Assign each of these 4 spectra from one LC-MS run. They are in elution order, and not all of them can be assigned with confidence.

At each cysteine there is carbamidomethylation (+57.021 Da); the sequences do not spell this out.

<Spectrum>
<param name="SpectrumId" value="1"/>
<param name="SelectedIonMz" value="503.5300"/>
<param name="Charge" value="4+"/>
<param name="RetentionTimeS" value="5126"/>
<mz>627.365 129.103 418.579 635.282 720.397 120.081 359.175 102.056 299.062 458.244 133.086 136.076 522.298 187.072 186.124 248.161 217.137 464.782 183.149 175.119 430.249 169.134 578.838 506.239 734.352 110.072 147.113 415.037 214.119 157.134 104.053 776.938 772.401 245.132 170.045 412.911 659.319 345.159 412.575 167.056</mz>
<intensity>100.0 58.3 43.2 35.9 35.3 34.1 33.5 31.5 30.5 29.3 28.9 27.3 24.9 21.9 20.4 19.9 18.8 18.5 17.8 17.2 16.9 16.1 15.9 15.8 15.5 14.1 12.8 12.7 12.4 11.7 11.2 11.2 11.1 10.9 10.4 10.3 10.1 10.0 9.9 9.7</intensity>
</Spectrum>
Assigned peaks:
mz,ion
102.06,immonium E
104.05,immonium M
129.10,y1-18
147.11,y1
186.12,internal NV-28
187.07,internal GE
214.12,internal NV
217.14,a2
245.13,b2
248.16,y2
345.16,internal MNV
359.18,b3
418.58,y11^3+
430.25,a4
458.24,b4
464.78,y8^2+
522.30,y9^2+
578.84,y10^2+
627.37,y11^2+
720.40,y13^2+
776.94,y14^2+
Matches:
  IMNVIGEPIDERGPIKTK picked at isotope +1 | strong

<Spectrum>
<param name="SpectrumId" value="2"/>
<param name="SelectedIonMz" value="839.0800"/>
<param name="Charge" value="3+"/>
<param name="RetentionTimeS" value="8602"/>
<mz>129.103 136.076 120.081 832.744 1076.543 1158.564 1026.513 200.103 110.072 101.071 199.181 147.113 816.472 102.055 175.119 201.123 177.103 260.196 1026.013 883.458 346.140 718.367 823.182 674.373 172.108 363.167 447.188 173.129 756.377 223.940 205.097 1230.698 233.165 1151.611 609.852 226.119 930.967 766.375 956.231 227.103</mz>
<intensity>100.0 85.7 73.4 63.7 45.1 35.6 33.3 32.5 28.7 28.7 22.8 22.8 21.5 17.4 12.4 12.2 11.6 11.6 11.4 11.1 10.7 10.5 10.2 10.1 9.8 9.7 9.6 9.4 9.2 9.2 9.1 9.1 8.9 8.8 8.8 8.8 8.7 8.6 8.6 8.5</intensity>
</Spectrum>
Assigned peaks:
mz,ion
101.07,a1
102.06,immonium E
120.08,immonium F
129.10,y1-18
136.08,immonium Y
147.11,y1
172.11,a2
177.10,internal GF-28
200.10,b2
205.10,internal GF
260.20,y2
346.14,b3-17
363.17,b3
447.19,b4-17
832.74,p-18^3+
883.46,y16^2+
1026.01,y19^2+
1026.51,y19^2+ iso1
1076.54,y20^2+
1151.61,y10
Matches:
  QAYTGNNSSQIQAAMKGFEEVIK picked at isotope +1 | weak
  QAYTGNN[+0.9840]SSQIQAAMKGFEEVIK | very weak
  QAYTGN[+0.9840]NSSQIQAAMKGFEEVIK | very weak

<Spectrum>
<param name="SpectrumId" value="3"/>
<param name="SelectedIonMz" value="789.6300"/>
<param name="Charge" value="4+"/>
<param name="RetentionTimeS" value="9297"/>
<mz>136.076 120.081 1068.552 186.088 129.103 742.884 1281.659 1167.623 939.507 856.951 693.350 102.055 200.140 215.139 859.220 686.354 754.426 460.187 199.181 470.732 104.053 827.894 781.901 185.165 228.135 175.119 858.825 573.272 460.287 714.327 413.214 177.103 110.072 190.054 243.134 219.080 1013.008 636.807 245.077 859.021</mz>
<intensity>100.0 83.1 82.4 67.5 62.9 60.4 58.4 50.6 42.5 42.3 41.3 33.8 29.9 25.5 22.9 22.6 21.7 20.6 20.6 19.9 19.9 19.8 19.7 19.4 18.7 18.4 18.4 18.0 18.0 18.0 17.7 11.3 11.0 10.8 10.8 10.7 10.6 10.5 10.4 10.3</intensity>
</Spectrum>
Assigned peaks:
mz,ion
102.06,immonium E
104.05,immonium M
110.07,immonium H
120.08,immonium F
129.10,y1-18
136.08,immonium Y
215.14,a2
243.13,b2
460.19,b4
573.27,b5
636.81,y11^2+
686.35,b6
693.35,y12^2+
742.88,y13^2+
Matches:
  IEGCIIGFDEYM[+15.9949]NLVLDDAEEIHSKTK | strong

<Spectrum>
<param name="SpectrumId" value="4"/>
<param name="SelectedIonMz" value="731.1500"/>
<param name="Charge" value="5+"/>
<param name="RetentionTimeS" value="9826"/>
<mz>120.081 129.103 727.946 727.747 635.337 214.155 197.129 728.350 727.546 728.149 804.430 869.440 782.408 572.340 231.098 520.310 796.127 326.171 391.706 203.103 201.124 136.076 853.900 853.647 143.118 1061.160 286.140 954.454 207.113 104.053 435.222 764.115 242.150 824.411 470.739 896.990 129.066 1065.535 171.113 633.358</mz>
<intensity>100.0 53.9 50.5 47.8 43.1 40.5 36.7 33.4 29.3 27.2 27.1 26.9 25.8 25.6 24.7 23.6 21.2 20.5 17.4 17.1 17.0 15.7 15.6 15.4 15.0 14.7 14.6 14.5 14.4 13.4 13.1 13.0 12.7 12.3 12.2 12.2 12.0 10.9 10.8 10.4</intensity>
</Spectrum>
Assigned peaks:
mz,ion
104.05,immonium M
120.08,immonium F
129.10,y1-18
203.10,internal TE-28
214.16,a2
231.10,internal TE
242.15,b2
326.17,b3-17
391.71,y7^2+
435.22,y8^2+
470.74,y9^2+
520.31,y5
635.34,y6
727.55,p-18^5+
727.75,p-17^5+
727.95,p-17^5+ iso1
728.15,p-17^5+ iso2
728.35,p-17^5+ iso3
782.41,y7
824.41,y15^2+
869.44,y8
954.45,y17^2+
Matches:
  QITEEDLEGKTEEEIEMMKLMGFASFDSTKGK | strong

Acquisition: Sample: Homo sapiens. K562 nuclei, UV-crosslinked (0.4 J/cm2) or not; serial poly(A) capture, RNase digestion; trypsin; direct injection or SAX pH fractions (or SCX for nuclear/cytoplasmic proteomes); nanoLC C18 180 min, Q Exactive Plus, DDA top12. Experimental condition: strain: K562; material: nuclear fraction; extract: total protein; method: nanoLC-MS/MS Q Exactive Plus, data-dependent. Proteins were cut into peptides with trypsin. Spectra were acquired by HCD fragmentation.